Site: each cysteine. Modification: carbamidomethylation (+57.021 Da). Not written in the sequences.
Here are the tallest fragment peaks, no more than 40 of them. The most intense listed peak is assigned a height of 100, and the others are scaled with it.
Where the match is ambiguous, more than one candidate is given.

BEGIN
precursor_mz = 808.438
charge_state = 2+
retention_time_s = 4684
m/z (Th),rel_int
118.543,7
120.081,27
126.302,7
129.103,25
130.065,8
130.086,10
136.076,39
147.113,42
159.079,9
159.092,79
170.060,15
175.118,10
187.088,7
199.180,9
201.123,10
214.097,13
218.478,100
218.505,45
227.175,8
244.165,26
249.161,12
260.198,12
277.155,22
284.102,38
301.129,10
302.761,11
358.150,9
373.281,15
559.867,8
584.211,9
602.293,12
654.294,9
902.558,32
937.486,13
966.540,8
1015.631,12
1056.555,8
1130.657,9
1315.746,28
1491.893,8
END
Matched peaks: y1 147.113, y2 260.198, y3 373.281, y8 902.558, y9 1015.631, y10 1130.657, y12 1315.746, b2 301.129, b3 358.150, y1-H2O 129.103, y1-NH3 130.086, b2-NH3 284.102, b5-NH3 584.211, imm. W 159.092
Putative IDs: {"WNGQDLTDLTVLIK": "almost certain"}
Mods: none
Formula: C73H118N18O23
Calculated monoisotopic mass: 1614.8617 Da
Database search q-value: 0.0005
Protein match: Aconitate hydratase, mitochondrial (mAcon1, Q9VIE8)
Location: 582-595
Protein's organism: Drosophila melanogaster
Observed mass: 1614.861 Da
Order taken from the database: W1-N2, T7-V11

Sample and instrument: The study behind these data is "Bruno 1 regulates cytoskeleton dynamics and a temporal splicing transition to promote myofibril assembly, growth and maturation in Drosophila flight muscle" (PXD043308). Organism: Drosophila melanogaster. Recorded for this sample: material: flight muscle. Proteins were cut into peptides with trypsin. The peptide ions were fragmented by HCD; the mass spectrometer was Q Exactive HF.